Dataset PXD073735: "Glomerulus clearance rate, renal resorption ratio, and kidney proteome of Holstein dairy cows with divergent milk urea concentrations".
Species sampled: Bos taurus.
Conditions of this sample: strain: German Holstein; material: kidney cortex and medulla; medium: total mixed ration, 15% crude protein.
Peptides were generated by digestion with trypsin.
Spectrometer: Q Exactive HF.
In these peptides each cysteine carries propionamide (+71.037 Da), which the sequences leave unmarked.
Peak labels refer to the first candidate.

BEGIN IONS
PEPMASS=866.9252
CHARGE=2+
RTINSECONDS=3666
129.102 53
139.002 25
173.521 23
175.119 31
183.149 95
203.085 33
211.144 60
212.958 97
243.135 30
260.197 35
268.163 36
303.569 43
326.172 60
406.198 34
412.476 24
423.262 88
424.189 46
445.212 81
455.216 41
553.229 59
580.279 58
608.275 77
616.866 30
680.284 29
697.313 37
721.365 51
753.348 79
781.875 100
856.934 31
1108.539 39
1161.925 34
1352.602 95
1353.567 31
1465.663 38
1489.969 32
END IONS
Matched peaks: 424.189 (y3 +M(diox)NK) | 553.229 (y4 +E) | 753.348 (y6 +SL) | 1108.539 (y9 +NQL) | 1352.602 (y11 +DE) | 1465.663 (y12 +I) | 781.875 (y13++ +P) | 268.163 (b3 +GLP) | 129.102 (y1-H2O) | 721.365 (b7-H2O) | 326.172 (internal PID) | 455.216 (internal PIDE) | 697.313 (internal PIDENQ)
Best match: GLPIDENQLSLEM(diox)NK
Probability correct: 0.85
Close rivals: nothing close
Mods: dioxidation on M13; Molecular formula: C72H121N19O28S; Mass error: +0.5 ppm; Matched intensity: 42%; Protein match: Neprilysin (MME, E1BPL8); Location: 261-275; Taxon: Bos taurus; Measured neutral mass: 1731.836 Da; Order not fixed by the main ion series: G1-L2, D5-E6, N7-L9, S10-L11, M13-K15